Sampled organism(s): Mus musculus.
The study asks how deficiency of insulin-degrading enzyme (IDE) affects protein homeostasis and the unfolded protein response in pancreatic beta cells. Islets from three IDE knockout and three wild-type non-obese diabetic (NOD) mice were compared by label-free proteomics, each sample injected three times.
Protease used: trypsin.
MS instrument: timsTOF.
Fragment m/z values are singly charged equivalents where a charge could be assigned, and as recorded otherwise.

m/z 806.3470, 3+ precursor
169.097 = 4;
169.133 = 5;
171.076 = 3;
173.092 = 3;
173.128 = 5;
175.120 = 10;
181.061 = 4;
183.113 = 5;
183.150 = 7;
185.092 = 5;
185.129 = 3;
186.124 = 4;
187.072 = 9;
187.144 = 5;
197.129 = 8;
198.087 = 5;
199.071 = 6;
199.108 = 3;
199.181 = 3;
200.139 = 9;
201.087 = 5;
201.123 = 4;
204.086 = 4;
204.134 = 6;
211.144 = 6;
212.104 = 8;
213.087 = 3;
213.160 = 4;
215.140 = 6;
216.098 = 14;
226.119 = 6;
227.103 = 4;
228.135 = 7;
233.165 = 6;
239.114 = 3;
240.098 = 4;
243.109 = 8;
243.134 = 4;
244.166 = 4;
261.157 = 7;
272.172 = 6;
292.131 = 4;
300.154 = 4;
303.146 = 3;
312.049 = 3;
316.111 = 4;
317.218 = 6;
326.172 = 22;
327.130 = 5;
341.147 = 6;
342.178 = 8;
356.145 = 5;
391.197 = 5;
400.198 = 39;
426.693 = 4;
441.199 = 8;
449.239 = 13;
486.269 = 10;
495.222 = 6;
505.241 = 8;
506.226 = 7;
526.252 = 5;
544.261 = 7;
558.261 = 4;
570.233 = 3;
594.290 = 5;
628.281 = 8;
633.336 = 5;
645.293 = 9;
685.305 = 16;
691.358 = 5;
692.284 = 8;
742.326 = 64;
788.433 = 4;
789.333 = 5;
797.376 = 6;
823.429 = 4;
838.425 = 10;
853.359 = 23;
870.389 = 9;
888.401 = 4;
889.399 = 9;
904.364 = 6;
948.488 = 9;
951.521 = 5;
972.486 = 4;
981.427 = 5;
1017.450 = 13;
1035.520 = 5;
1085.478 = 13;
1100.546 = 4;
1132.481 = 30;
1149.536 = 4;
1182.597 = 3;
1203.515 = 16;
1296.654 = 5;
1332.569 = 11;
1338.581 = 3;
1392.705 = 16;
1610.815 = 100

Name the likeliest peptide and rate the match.
  KFDDGEDPLDAESQQGGGGNPFH - 99%

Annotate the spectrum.
internal-QGG 243.11, internal-LDA 300.15, y2 303.15, internal-DAE 316.11, internal-DPL 326.17, b3 391.20, y3 400.20, internal-DPLD 441.20, b4 506.23, internal-PLDAE 526.25, y6 628.28, y7 685.31, b6 692.28, y8 742.33, y9-17 853.36, y9 870.39, b8 904.36, y10-17 981.43, b9 1017.45, y11 1085.48, b10 1132.48, b11 1203.52, b12 1332.57